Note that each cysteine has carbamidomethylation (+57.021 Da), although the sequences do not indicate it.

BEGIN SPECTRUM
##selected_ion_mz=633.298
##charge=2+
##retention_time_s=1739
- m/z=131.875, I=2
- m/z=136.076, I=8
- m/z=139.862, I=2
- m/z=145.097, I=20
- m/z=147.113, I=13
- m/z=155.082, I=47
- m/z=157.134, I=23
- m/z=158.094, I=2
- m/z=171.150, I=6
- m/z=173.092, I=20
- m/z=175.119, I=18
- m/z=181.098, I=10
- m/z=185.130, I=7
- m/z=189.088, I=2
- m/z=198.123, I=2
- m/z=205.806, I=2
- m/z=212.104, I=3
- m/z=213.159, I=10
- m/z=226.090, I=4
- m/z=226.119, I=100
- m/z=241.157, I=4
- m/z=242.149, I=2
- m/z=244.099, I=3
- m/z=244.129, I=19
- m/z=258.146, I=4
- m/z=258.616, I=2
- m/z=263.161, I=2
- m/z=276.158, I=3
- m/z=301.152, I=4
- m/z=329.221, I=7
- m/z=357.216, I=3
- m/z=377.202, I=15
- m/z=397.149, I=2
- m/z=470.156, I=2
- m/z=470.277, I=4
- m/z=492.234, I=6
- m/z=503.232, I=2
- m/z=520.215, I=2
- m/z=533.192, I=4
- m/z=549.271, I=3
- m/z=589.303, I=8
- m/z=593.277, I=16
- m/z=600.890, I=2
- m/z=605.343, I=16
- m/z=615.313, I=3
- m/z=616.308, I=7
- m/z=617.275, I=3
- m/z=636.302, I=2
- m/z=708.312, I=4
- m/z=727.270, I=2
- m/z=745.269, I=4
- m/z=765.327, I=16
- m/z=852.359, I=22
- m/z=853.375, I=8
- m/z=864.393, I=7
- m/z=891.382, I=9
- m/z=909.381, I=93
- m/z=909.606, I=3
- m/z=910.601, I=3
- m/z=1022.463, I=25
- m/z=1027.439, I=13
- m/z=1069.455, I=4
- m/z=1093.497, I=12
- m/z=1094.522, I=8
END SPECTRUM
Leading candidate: ATALGSGDTDTEK 99%
Monoisotopic mass: 1264.5783 Da; Matched intensity: 71%; Bonds covered: 11 of 12; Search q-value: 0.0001; Taxon: Bombyx mori; Measured neutral mass: 1264.581 Da; Residues the ladder does not order: A1-T2
Labelled peaks: a_2 at 145.097 | y_1 at 147.113 | b_2-H2O at 155.082 | AL-CO internal at 157.134 | b_2 at 173.092 | AL internal at 185.130 | b_3-H2O at 226.119 | ALG internal at 242.149 | b_3 at 244.129 | y_2-H2O at 258.146 | y_2 at 276.158 | a_4 at 329.221 | b_4 at 357.216 | y_3 at 377.202 | y_4 at 492.234 | y_5 at 593.277 | y_6 at 708.312 | y_7 at 765.327 | y_8 at 852.359 | y_9-H2O at 891.382 | y_9 at 909.381 | y_10 at 1022.463 | y_11 at 1093.497

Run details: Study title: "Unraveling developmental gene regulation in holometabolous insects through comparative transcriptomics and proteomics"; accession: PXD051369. The sample comes from Bombyx mori. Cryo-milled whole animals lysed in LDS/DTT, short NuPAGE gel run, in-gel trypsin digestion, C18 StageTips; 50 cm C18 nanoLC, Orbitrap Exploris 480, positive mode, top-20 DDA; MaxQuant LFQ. Digestion protease: trypsin. Spectra were acquired by HCD fragmentation; the instrument was Orbitrap Exploris 480.